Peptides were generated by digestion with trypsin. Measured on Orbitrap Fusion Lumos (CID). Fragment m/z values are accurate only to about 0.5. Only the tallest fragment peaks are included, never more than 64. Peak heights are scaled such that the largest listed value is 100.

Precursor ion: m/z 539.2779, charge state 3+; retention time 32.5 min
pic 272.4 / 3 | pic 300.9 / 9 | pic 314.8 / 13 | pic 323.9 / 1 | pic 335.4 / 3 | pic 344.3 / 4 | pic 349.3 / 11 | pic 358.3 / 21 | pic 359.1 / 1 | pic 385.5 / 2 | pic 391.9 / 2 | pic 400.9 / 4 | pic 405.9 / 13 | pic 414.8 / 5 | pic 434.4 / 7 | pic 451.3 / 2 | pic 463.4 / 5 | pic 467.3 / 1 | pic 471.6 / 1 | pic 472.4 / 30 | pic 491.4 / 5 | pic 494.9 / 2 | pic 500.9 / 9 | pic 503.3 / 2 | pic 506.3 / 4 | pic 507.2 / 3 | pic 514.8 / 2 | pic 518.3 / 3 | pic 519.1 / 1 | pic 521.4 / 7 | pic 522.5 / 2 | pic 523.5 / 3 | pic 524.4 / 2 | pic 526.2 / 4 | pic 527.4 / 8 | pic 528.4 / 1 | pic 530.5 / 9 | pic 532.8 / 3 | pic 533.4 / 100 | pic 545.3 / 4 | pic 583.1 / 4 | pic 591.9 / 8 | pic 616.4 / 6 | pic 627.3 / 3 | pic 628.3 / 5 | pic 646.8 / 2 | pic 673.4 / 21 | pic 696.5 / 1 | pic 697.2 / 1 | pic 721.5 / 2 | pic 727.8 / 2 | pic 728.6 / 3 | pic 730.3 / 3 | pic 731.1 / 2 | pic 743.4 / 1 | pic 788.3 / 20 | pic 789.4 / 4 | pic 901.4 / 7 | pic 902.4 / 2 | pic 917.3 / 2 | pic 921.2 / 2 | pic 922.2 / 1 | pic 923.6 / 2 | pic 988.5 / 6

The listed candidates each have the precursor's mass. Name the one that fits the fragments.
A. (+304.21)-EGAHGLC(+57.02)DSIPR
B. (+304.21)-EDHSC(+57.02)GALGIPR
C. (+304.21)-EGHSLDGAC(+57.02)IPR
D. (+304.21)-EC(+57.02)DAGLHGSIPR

C, namely (+304.21)-EGHSLDGAC(+57.02)IPR.

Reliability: 0.99
Fragment ions:
p-H2O³⁺	533.4
b6²⁺	472.4
b4²⁺	358.3
y6	673.4
y7	788.3
b5-H2O²⁺	405.9
b3²⁺	314.8
b4-H2O²⁺	349.3
b7²⁺	500.9
y11²⁺	591.9
b1	434.4
y8	901.4
y9	988.5
b5²⁺	414.8
b3	628.3
b2	491.4
y7 M+1	789.4
y4	545.3
y2	272.4
b11²⁺	721.5
y8 M+1	902.4